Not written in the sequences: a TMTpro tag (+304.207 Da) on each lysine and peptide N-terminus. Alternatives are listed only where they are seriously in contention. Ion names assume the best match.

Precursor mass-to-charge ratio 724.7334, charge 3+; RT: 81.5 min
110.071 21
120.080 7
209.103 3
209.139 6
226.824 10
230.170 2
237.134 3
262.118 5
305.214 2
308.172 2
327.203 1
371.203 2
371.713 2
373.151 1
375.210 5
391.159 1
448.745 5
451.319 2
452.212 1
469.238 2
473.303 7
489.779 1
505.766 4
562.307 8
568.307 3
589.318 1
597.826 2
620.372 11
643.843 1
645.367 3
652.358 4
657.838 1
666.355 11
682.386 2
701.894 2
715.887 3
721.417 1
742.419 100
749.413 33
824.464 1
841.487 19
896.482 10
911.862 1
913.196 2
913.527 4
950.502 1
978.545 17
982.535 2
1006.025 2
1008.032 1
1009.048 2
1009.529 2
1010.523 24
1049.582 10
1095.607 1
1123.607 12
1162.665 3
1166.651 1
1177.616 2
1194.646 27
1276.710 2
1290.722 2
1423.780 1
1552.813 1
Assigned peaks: 110.071 -> immonium H | 120.080 -> immonium F | 209.103 -> internal AH | 209.139 -> internal HV-CO | 237.134 -> internal HV | 262.118 -> internal FN | 305.214 -> cleaved tag | 308.172 -> internal AHV | 327.203 -> internal INV | 371.203 -> y3-NH3 | 371.713 -> y7^2 | 373.151 -> internal EFN-H2O | 391.159 -> internal EFN | 469.238 -> internal PGSIN | 473.303 -> b2 | 489.779 -> y9^2 | 568.307 -> internal PGSINV | 620.372 -> b3 | 645.367 -> y6 | 657.838 -> b9-NH3^2 | 666.355 -> b9^2 | 715.887 -> b10^2 | 721.417 -> a4 | 742.419 -> y7 | 749.413 -> b4 | 824.464 -> y8-NH3 | 841.487 -> y8 | 896.482 -> b5 | 978.545 -> y9 | 982.535 -> a6 | 1010.523 -> b6 | 1049.582 -> y10 | 1095.607 -> a7 | 1123.607 -> b7 | 1162.665 -> y11 | 1166.651 -> a8 | 1177.616 -> b8-NH3 | 1194.646 -> b8 | 1276.710 -> y12 | 1423.780 -> y13 | 1552.813 -> y14
Top hit: PAFEFNLAHVPGSINVR (prob. 99%)
Modified residues: only the fixed ones | Elemental formula: C94[13C]7H155N25[15N]2O26 | Calculated monoisotopic mass: 2171.1812 Da | Precursor error: -1.3 ppm | Explained intensity: 85% | Cleavages seen: 10 of 16 | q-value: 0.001 | Protein match: Thiosulfate sulfurtransferase (sseA, Q6MKQ0) | Measured neutral mass: 2171.178 Da | Order not shown by the fragments: P1-A2, G12-R17

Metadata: The protease used was trypsin. Measurements were performed with Orbitrap Fusion Lumos as the instrument.